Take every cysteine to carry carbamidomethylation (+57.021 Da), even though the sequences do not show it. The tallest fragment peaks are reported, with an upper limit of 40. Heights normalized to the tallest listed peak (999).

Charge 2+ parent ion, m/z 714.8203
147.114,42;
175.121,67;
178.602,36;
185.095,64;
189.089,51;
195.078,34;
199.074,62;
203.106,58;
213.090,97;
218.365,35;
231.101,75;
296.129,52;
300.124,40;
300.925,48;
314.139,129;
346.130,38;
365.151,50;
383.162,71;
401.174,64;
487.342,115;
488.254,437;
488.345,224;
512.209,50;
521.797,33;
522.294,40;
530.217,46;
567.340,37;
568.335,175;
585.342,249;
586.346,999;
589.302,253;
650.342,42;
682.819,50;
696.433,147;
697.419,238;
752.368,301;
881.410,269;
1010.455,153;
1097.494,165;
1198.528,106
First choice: ETTSEEYTPSER
How sure: 99%
Alternatives: nothing close
Formula: C58H89N15O27
Calculated monoisotopic mass: 1427.6052 Da
Error: +14.6 ppm
Explained intensity: 45%
Bonds covered: 8 of 11
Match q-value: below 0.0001
Protein: Acyl-CoA synthetase FdrA (CKN69_09945, A0A7Z8G4K2)
Precursor neutral mass: 1427.626 Da
Fragment matches: {"y1": 175.121, "internal PS": 185.095, "internal TS": 189.089, "a2": 203.106, "b2-H2O": 213.090, "b2": 231.101, "b3-H2O": 314.139, "internal SEE": 346.130, "b4-H2O": 401.174, "y4": 488.254, "b5-H2O": 530.217, "y5": 589.302, "y6": 752.368, "y7": 881.410, "y8": 1010.455, "y9": 1097.494, "y10": 1198.528}

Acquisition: Sample details: material: bacterial cells; medium: meat simulation medium; time: exponential growth phase. Protein cleavage by trypsin. Which instrument and fragmentation? Q Exactive HF-X and HCD.